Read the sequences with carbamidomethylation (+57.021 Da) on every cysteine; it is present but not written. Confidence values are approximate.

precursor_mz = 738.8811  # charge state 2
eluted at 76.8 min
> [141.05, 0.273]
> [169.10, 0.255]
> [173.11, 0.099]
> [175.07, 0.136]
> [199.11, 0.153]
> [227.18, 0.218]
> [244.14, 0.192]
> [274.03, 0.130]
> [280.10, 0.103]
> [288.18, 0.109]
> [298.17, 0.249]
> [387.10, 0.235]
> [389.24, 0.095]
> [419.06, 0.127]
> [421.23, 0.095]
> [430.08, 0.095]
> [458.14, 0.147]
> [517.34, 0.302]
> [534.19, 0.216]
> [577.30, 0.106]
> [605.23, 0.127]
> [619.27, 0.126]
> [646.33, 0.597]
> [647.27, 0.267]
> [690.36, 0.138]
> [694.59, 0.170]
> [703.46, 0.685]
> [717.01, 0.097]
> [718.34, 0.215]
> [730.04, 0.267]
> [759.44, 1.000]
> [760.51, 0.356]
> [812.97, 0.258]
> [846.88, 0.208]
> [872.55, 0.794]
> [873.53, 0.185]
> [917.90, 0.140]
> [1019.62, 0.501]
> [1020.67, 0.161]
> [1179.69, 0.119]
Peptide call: APECFIIEQTLR
Confidence: firm, 99%
Mods: only the fixed ones | Calculated mass: 1475.7443 Da | Precursor mass error: +2.3 ppm | Explained intensity: 74% | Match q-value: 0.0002
Fragment assignments:
> [141.05, 0.273] a_2
> [169.10, 0.255] b_2
> [173.11, 0.099] unassigned
> [175.07, 0.136] y_1
> [199.11, 0.153] unassigned
> [227.18, 0.218] unassigned
> [244.14, 0.192] unassigned
> [274.03, 0.130] unassigned
> [280.10, 0.103] b_3-H2O
> [288.18, 0.109] y_2
> [298.17, 0.249] b_3
> [387.10, 0.235] unassigned
> [389.24, 0.095] y_3
> [419.06, 0.127] unassigned
> [421.23, 0.095] unassigned
> [430.08, 0.095] unassigned
> [458.14, 0.147] b_4
> [517.34, 0.302] y_4
> [534.19, 0.216] unassigned
> [577.30, 0.106] a_5
> [605.23, 0.127] b_5
> [619.27, 0.126] unassigned
> [646.33, 0.597] y_5
> [647.27, 0.267] y_5 M+1
> [690.36, 0.138] a_6
> [694.59, 0.170] unassigned
> [703.46, 0.685] y_11^2
> [717.01, 0.097] unassigned
> [718.34, 0.215] b_6
> [730.04, 0.267] p-H2O^2
> [759.44, 1.000] y_6
> [760.51, 0.356] y_6 M+1
> [812.97, 0.258] unassigned
> [846.88, 0.208] unassigned
> [872.55, 0.794] y_7
> [873.53, 0.185] y_7 M+1
> [917.90, 0.140] unassigned
> [1019.62, 0.501] y_8
> [1020.67, 0.161] y_8 M+1
> [1179.69, 0.119] y_9

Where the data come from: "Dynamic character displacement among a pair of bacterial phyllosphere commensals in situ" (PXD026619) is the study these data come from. The study covers Rhizobium sp. Leaf68 and Sphingomonas sp. Leaf257. Two leaf commensal bacteria, Sphingomonas Leaf257 and Rhizobium Leaf68, were recovered from Arabidopsis phyllosphere after mono- or co-colonization and their proteomes compared. Growth on agar served as a reference to in planta conditions. The aim was to test whether co-occurrence shifts proteome allocation. Protease: trypsin. Run on Orbitrap Fusion, fragmented with HCD. Fragment tolerance: 0.5 m/z.